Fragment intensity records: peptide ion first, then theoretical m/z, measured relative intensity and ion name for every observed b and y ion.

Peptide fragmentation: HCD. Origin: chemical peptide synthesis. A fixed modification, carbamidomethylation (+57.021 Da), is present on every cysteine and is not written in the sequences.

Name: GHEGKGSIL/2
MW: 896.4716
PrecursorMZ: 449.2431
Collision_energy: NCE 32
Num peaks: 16
132.102 20 y1
195.088 100 b2
245.186 6 y2
283.638 1 b6²⁺
324.130 26 b3
327.154 9 b7²⁺
381.152 5 b4
383.696 6 b8²⁺
420.732 14 y8²⁺
509.247 8 b5
517.334 3 y5
566.268 8 b6
574.356 13 y6
653.300 20 b7
703.398 20 y7
766.384 7 b8

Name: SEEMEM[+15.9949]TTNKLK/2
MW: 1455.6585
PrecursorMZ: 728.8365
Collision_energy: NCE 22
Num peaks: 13
147.113 51 y1
217.082 12 b2
260.197 31 y2
346.124 54 b3
556.278 61 y9²⁺
599.242 14 b10²⁺
620.799 100 y10²⁺
685.321 13 y11²⁺
851.466 36 y7
980.508 39 y8
1111.549 16 y9
1197.476 35 b10
1310.560 48 b11

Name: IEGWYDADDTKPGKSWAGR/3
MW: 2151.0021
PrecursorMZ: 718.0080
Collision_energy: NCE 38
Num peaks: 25
175.119 19 y1
232.140 5 y2
243.134 27 b2
300.155 17 b3
303.178 5 y3
429.733 10 y8²⁺
489.257 8 y4
493.780 4 y9²⁺
544.304 5 y10²⁺
576.289 14 y5
601.817 3 y11²⁺
649.298 2 b5
659.331 3 y12²⁺
694.849 4 y13²⁺
752.363 4 y14²⁺
761.405 9 y7
833.895 8 y15²⁺
858.458 100 y8
955.445 4 y17²⁺
986.553 7 y9
1087.601 9 y10
1202.628 7 y11
1317.655 6 y12
1388.692 4 y13
1503.719 5 y14

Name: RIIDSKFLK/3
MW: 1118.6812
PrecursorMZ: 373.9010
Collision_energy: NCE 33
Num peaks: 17
147.113 51 y1
260.197 24 y2
268.184 2 y4²⁺
270.192 38 b2
311.700 20 y5²⁺
357.219 3 b6²⁺
383.277 20 b3
407.265 39 y3
430.753 7 b7²⁺
487.295 2 b8²⁺
498.303 100 b4
535.360 8 y4
585.336 16 b5
622.392 5 y5
713.430 12 b6
737.419 3 y6
860.499 1 b7

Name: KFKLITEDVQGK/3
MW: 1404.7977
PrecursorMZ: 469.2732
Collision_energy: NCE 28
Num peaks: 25
147.113 18 y1
204.134 27 y2
259.178 3 b4²⁺
276.171 19 b2
315.721 12 b5²⁺
332.193 24 y3
366.244 4 b6²⁺
388.693 18 y7²⁺
404.266 6 b3
430.766 4 b7²⁺
431.261 26 y4
488.279 16 b8²⁺
517.350 15 b4
537.813 6 b9²⁺
546.288 77 y5
565.824 17 y10²⁺
630.353 6 b11²⁺
639.359 48 y11²⁺
675.331 80 y6
731.481 4 b6
776.378 100 y7
889.463 17 y8
975.551 4 b8
1002.547 20 y9
1074.619 4 b9

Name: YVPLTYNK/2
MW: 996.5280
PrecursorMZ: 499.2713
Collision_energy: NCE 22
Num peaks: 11
147.113 1 y1
263.137 27 y4²⁺
263.139 27 b2
360.192 1 b3
368.205 100 y6²⁺
417.740 1 y7²⁺
424.219 1 y3
473.276 1 b4
525.267 5 y4
638.351 2 y5
735.404 89 y6

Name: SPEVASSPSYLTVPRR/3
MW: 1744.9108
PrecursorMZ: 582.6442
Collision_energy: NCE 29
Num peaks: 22
175.119 2 y1
185.092 11 b2
314.135 23 b3
413.203 7 b4
428.273 2 y3
452.772 1 y7²⁺
484.240 4 b5
496.288 1 y8²⁺
527.341 1 y4
544.814 12 y9²⁺
571.272 1 b6
588.330 13 y10²⁺
628.389 1 y5
631.846 42 y11²⁺
667.365 100 y12²⁺
716.899 54 y13²⁺
741.473 1 y6
781.420 39 y14²⁺
786.407 1 b15²⁺
829.947 2 y15²⁺
991.568 1 y8
1088.621 1 y9

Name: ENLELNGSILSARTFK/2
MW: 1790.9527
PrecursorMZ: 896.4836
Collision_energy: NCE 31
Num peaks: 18
147.113 20 y1
244.093 64 b2
357.177 49 b3
395.229 4 y3
486.219 26 b4
551.330 7 y4
599.304 7 b5
622.367 13 y5
653.878 20 y12²⁺
709.399 55 y6
774.941 10 y14²⁺
822.483 42 y7
935.567 30 y8
1022.599 21 y9
1079.621 76 y10
1193.664 100 y11
1306.748 55 y12
1435.790 24 y13

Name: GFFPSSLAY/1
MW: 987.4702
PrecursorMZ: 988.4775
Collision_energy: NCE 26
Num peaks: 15
182.081 1 y1
205.097 2 b2
253.118 2 y2
352.166 9 b3
366.202 1 y3
449.218 4 b4
453.234 2 y4
536.250 4 b5
540.266 1 y5
623.282 9 b6
637.319 100 y6
736.366 27 b7
784.388 20 y7
807.404 23 b8
931.456 1 y8

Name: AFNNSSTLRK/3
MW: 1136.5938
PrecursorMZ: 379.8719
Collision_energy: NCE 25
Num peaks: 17
147.113 3 y1
219.113 12 b2
259.176 1 y4²⁺
302.692 1 y5²⁺
303.214 3 y2
333.156 1 b3
346.208 4 y6²⁺
403.230 16 y7²⁺
416.298 3 y3
447.199 1 b4
460.251 100 y8²⁺
517.346 9 y4
533.786 51 y9²⁺
604.378 16 y5
691.410 20 y6
805.453 7 y7
919.496 1 y8

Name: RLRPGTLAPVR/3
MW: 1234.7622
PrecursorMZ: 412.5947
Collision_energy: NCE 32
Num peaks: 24
175.119 93 y1
186.124 14 y3²⁺
213.650 14 b3²⁺
221.642 2 y4²⁺
270.192 5 b2
274.187 5 y2
290.688 2 b5²⁺
341.211 13 b6²⁺
371.240 60 y3
397.753 20 b7²⁺
405.745 1 y8²⁺
426.294 3 b3
433.272 100 b8²⁺
442.277 50 y4
481.798 36 b9²⁺
483.796 4 y9²⁺
531.333 33 b10²⁺
540.338 29 y10²⁺
555.361 23 y5
580.368 4 b5
656.409 7 y6
713.430 7 y7
810.483 18 y8
865.537 2 b8

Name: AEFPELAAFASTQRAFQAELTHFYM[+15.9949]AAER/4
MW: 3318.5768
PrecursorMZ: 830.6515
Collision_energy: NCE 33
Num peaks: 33
175.119 15 y1
201.087 100 b2
304.162 2 y2
348.155 18 b3
445.208 3 b4
446.236 5 y4
520.735 22 y8²⁺
571.258 11 y9²⁺
593.271 4 y5
627.800 9 y10²⁺
687.335 5 b6
692.322 11 y11²⁺
756.334 17 y6
758.364 9 y19³⁺
758.372 9 b7
782.043 6 y20³⁺
795.899 5 b15²⁺
854.745 33 y22³⁺
855.424 35 b23³⁺
878.424 32 y23³⁺
903.403 18 y7
916.118 26 y24³⁺
959.133 15 y25³⁺
976.477 7 b9
991.484 36 y26³⁺
1040.462 16 y8
1137.042 6 y19²⁺
1140.568 7 b21²⁺
1141.510 12 y9
1172.561 11 y20²⁺
1246.095 8 y21²⁺
1281.613 6 y22²⁺
1317.132 6 y23²⁺

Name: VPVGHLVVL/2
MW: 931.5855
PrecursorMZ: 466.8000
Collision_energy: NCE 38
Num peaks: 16
132.102 25 y1
197.128 11 b2
231.170 31 y2
245.642 5 b5²⁺
296.197 1 b3
302.184 36 b6²⁺
351.719 5 b7²⁺
353.218 1 b4
490.277 48 b5
580.382 1 y5
603.361 100 b6
637.403 1 y6
702.430 29 b7
736.472 1 y7
801.498 2 b8
833.524 2 y8